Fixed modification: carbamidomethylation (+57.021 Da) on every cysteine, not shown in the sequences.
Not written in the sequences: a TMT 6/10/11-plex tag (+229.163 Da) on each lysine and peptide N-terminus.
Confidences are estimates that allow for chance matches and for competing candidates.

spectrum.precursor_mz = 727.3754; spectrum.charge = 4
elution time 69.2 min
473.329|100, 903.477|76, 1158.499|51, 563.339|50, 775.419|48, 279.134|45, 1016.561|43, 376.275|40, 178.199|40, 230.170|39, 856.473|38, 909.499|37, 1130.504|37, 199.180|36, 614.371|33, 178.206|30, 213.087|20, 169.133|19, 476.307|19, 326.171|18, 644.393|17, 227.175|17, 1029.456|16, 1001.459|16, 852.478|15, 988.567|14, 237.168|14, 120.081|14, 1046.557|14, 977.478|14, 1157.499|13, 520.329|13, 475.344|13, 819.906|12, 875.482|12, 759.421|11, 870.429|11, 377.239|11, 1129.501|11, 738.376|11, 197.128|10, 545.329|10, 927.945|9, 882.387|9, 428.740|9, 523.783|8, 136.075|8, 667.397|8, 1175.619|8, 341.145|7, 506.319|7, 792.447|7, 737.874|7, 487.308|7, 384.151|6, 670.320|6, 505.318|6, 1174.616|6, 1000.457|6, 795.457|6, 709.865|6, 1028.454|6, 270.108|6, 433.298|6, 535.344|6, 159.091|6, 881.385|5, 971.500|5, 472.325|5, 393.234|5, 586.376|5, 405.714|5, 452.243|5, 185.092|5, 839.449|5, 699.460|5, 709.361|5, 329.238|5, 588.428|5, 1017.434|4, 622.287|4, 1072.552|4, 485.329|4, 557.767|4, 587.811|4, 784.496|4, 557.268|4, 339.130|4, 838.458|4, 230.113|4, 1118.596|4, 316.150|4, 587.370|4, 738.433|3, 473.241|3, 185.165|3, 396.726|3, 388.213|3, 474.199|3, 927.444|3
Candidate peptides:
1. FVSPDQLPVEFGGTMTDPDGNPK (0.99)
Mods: only the fixed ones
Molecular formula: C124[13C]8H202N28[15N]2O41S
Share of listed intensity explained: 45%
Precursor neutral mass: 2905.472 Da
Stretches of unproven order: P4-D5, P8-M15
Ions assigned:
- Imm-F, 120.081
- cleaved tag, 230.170
- y2 2+, 237.168
- internal-PDG, 270.108
- internal-PVE, 326.171
- internal-PDQ, 341.145
- y1, 376.275
- b1, 377.239
- internal-PDGN, 384.151
- y6 2+, 428.740
- internal-PVEF, 473.241
- y2, 473.329
- b2, 476.307
- a3, 535.344
- b3-H2O, 545.329
- b3, 563.339
- y3, 587.370
- y4, 644.393
- y5, 759.421
- b5, 775.419
- y6-H2O, 838.458
- y6-NH3, 839.449
- y6, 856.473
- a6, 875.482
- b6, 903.477
- y7, 971.500
- a7, 988.567
- b7, 1016.561
- y8, 1072.552

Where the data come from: Sampled organism(s): Mus musculus. Experimental condition: run type: fraction series; material: liver; genotype: Hlcs floxed; time: 24 h fasted; tmt mix: eGFP-injected control and iCre-injected Hlcs liver knockout; fraction: 5. The protease here was trypsin. Tandem mass spectra were obtained on Orbitrap Fusion Lumos by means of HCD fragmentation.